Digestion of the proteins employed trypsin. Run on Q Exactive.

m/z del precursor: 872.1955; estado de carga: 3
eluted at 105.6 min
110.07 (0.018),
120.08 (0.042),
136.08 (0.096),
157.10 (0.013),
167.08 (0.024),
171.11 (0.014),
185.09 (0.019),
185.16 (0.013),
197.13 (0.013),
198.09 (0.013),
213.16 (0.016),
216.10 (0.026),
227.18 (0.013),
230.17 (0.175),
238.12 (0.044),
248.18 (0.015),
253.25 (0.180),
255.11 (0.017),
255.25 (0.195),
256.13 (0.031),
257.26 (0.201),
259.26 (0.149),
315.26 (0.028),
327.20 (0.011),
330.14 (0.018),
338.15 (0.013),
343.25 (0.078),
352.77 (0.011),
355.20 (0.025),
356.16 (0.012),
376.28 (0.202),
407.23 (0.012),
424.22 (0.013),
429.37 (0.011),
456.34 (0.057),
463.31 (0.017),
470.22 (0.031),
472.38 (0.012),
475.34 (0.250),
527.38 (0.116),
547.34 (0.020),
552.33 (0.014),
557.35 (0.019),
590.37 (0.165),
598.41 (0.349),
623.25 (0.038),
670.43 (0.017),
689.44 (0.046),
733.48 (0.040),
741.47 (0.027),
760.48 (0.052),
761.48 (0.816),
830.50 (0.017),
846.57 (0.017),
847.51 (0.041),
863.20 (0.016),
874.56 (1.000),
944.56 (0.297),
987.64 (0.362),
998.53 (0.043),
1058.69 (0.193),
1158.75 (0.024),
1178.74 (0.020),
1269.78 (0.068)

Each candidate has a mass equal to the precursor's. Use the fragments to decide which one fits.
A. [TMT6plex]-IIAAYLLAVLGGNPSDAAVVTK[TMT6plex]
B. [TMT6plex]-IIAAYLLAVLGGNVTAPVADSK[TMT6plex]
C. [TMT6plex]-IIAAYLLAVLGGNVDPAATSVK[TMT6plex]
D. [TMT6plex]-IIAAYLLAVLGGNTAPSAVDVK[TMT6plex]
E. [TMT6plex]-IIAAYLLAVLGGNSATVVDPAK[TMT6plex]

Option D: [TMT6plex]-IIAAYLLAVLGGNTAPSAVDVK[TMT6plex]. For the b and y ions, the match counts are 9 for A, 10 for B, 10 for C, 15 for D and 9 for E.

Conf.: confident
Annotation:
- 136.08: Imm-Y
- 157.10: int PS-28
- 167.08: int PS-18
- 171.11: int AV
- 185.09: int PS
- 185.16: int VL-28
- 198.09: int NT-18
- 213.16: int VL
- 216.10: int NT
- 227.18: int LL
- 230.17: tag ion
- 238.12: int APS-18
- 256.13: int APS
- 315.26: a1
- 327.20: int VLGG
- 330.14: int GGNT
- 343.25: b1
- 355.20: int PSAV
- 376.28: y1
- 456.34: b2
- 470.22: int PSAVD
- 475.34: y2
- 527.38: b3
- 590.37: y3
- 598.41: b4
- 689.44: y4
- 733.48: a5
- 760.48: y5
- 761.48: b5
- 846.57: a6
- 847.51: y6
- 874.56: b6
- 944.56: y7
- 987.64: b7
- 1058.69: b8